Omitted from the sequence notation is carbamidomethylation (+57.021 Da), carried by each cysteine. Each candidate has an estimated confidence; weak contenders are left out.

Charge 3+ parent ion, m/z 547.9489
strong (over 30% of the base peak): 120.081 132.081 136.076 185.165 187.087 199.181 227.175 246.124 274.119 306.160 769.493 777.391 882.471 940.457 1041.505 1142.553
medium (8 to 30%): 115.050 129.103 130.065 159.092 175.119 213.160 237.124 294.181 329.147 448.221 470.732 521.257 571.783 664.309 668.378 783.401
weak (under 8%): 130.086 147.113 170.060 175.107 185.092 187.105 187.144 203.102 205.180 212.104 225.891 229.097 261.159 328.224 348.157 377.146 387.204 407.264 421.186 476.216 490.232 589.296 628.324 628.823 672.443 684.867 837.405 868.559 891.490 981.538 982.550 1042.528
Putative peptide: SWLLTTYLDKDMR (99%)
Modifications: none
Error: +1.0 ppm
Precursor neutral mass: 1640.825 Da
Residues whose order the peaks leave open: S1-W2, D9-K10
What each peak is: y(2) = 306.160, a(2) = 246.124, b(2) = 274.119, internal LL-CO = 199.181, y(6) = 777.391, y(7) = 940.457, internal LL = 227.175, y(8) = 1041.505, y(9) = 1142.553, imm Y = 136.076, y(5) = 664.309, y(9)++ = 571.783, imm W = 159.092, y(1) = 175.119, y(7)++ = 470.732, y(8)++ = 521.257, internal TT-CO = 175.107, internal TT-H2O = 185.092, y(10)++ iso1 = 628.823, internal LLT = 328.224, internal TT = 203.102, b(3) = 387.204, y(3) = 421.186, y(11)++ = 684.867, y(10)++ = 628.324
Looks chimeric with: LVVDNFLFK, 2+, precursor 547.82. Ions: y(1) = 147.113, b(2) = 213.160, y(2) = 294.181, y(3) = 407.264, y(5) = 668.378, y(6) = 783.401, y(7) = 882.471, y(8) = 981.538

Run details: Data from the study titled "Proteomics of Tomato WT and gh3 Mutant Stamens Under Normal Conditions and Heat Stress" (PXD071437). Species sampled: Solanum lycopersicum. Sample conditions: strain: Micro-Tom; material: stamens from 10 mm floral buds. Protease used: trypsin. Spectra from Q Exactive.